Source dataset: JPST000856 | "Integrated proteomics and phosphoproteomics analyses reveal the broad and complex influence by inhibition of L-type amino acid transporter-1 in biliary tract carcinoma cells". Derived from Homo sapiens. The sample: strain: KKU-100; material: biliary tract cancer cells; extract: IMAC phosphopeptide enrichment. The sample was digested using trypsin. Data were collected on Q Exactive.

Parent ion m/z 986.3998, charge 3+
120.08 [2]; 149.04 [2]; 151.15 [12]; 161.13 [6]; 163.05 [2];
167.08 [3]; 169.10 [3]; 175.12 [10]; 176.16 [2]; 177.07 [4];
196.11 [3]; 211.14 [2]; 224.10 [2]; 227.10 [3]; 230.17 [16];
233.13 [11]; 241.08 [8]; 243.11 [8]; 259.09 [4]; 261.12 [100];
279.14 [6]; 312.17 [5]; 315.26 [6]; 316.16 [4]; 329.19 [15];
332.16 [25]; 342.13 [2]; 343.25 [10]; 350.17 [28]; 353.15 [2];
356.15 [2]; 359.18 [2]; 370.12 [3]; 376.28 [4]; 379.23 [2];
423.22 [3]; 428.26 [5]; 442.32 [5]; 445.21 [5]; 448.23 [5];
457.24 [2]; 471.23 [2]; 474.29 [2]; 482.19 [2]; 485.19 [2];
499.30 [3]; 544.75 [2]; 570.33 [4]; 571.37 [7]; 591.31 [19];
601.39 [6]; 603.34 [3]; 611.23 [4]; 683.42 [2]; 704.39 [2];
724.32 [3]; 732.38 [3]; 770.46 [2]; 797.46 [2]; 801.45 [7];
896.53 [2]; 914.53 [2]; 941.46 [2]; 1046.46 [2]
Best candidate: [TMT6plex]-IMEET[Phospho]S[Phospho]GM[Oxidation]EEEEEEESIAAVPGR, 80% or [TMT6plex]-IMEET[Phospho]SGM[Oxidation]EEEEEEES[Phospho]IAAVPGR, 10% or [TMT6plex]-IMEETS[Phospho]GM[Oxidation]EEEEEEES[Phospho]IAAVPGR, 10%
Fragment assignments, assuming the first: 175.12 (y1 +R), 329.19 (y3 +PG), 428.26 (y4 +V), 499.30 (y5 +A), 570.33 (y6 +A), 683.42 (y7 +I), 770.46 (y8 +S), 343.25 (b1 +[TMT6plex]-I), 474.29 (b2 +M), 603.34 (b3 +E), 732.38 (b4 +E), 312.17 (y3-17), 315.26 (a1), 704.39 (a4), 230.17 (intact tag)